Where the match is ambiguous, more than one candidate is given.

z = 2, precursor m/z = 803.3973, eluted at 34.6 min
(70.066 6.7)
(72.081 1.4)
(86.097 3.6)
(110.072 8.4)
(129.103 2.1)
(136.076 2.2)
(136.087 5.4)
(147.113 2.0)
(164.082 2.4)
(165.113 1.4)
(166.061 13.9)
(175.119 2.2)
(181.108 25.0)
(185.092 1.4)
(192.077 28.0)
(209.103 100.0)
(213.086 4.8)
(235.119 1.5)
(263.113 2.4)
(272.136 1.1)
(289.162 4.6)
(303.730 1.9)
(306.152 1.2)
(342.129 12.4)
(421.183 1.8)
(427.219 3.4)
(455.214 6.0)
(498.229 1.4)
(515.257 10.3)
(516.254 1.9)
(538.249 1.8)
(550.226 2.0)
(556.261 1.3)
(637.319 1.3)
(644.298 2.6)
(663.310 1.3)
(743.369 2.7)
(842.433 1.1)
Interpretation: AHPDEITVVEPENR - firm
Modifications: none | Molecular formula: C68H108N20O25 | Mass error: +0.4 ppm | Explained intensity: 74% | Bond coverage: 10 of 13 | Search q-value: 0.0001 | Observed mass: 1604.780 Da
Marked peaks:
209.10: b2
181.11: a2
342.13: int. PDE
515.26: y4
110.07: imm H
70.07: imm P
455.21: int. PDEI
213.09: int. PD
289.16: y2
86.10: imm L/I
743.37: y6
644.30: y5
175.12: y1
550.23: b5
421.18: b4
235.12: int. HP
72.08: imm V
498.23: y4-NH3
185.09: int. PD-CO
556.26: int. PDEIT
663.31: b6
842.43: y7
272.14: y2-NH3

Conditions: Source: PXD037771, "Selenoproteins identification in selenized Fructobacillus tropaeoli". The sample derives from Fructobacillus tropaeoli. Conditions of this sample: strain: CRL 2034; material: cell-free extract; medium: MRSf; time: 24 h growth; extract: size-exclusion chromatography selenium peak fraction, trypsin digest. enzyme=trypsin. How were the spectra acquired? On Q Exactive HF, using HCD.